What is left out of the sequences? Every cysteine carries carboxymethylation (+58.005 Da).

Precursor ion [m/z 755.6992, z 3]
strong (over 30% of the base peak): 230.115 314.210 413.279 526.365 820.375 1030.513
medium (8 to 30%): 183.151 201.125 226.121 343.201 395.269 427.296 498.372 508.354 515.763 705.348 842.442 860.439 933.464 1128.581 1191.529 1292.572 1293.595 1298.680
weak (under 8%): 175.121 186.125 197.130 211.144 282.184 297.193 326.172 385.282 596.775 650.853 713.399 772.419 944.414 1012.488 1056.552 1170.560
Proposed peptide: VSISGTSVELTCPLDSDENLK
ID confidence: fairly confident
Mods: only the fixed ones | Monoisotopic mass: 2264.0730 Da | Mass error: +1.2 ppm | Share of listed intensity explained: 37% | Backbone bonds with an ion: 7 of 20 | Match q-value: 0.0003 | Protein's organism: Mus musculus | Precursor neutral mass: 2264.076 Da | Residues whose order the peaks leave open: V1-E9, S16-K21
Labelled peaks: 282.184 b3-H2O; 326.172 PLD internal; 515.763 y9++; 705.348 y6; 713.399 b8-H2O; 820.375 y7; 842.442 b9-H2O; 860.439 b9; 933.464 y8; 1012.488 y9-H2O; 1030.513 y9; 1056.552 b11-H2O; 1191.529 y10; 1292.572 y11

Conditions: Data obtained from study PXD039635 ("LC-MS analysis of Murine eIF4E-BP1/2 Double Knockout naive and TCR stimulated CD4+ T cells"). Organism: Mus musculus. Proteins were cut into peptides with trypsin. Spectra were acquired on Orbitrap Fusion.